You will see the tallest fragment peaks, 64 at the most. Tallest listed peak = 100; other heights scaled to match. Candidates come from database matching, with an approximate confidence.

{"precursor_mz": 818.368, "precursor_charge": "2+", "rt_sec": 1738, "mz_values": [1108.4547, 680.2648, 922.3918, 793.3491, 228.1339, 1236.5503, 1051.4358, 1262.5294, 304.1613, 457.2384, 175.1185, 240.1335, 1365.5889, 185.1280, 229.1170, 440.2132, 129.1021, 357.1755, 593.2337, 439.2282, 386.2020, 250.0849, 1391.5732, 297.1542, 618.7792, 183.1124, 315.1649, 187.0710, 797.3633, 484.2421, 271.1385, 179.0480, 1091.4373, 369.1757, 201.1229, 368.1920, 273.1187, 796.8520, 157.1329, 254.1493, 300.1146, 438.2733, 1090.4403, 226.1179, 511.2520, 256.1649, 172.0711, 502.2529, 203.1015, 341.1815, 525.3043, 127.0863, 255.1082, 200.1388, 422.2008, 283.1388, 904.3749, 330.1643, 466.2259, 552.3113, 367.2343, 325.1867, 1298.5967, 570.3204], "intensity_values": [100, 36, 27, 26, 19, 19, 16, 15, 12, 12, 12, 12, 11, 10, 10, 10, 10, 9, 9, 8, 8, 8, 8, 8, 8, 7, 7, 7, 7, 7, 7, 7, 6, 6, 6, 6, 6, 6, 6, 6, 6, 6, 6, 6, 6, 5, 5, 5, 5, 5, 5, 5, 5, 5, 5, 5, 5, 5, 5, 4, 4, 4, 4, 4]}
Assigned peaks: 172.0711 b2 | 175.1185 y1 | 183.1124 LS-H2O internal | 187.0710 GE internal | 201.1229 LS internal | 229.1170 VE internal | 271.1385 b3 | 297.1542 EKG-H2O internal | 304.1613 y2 | 315.1649 EKG internal | 330.1643 ELS internal | 511.2520 b5-NH3 | 593.2337 y4 | 618.7792 y10++ | 680.2648 y5 | 793.3491 y6 | 904.3749 y7-H2O | 922.3918 y7 | 1051.4358 y8 | 1090.4403 y9-H2O | 1091.4373 y9-NH3 | 1108.4547 y9 | 1236.5503 y10 | 1365.5889 y11
Candidate: [Carbamyl]-GAVEKGEELSC[Carbamidomethyl]EER
Estimated confidence: 0.70
Not ruled out: GAVEK[Carbamyl]GEELSC[Carbamidomethyl]EER, 0.15
Observed mass: 1634.721 Da

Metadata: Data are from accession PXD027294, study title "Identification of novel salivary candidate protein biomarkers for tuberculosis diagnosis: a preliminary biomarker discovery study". Organism of origin: Homo sapiens. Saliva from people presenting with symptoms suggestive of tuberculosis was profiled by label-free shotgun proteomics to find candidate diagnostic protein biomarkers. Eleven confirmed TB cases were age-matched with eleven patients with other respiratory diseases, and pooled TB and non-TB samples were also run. Sample conditions: material: saliva. Proteolytic enzyme: trypsin. The instrument was Q Exactive, and the fragmentation method was HCD.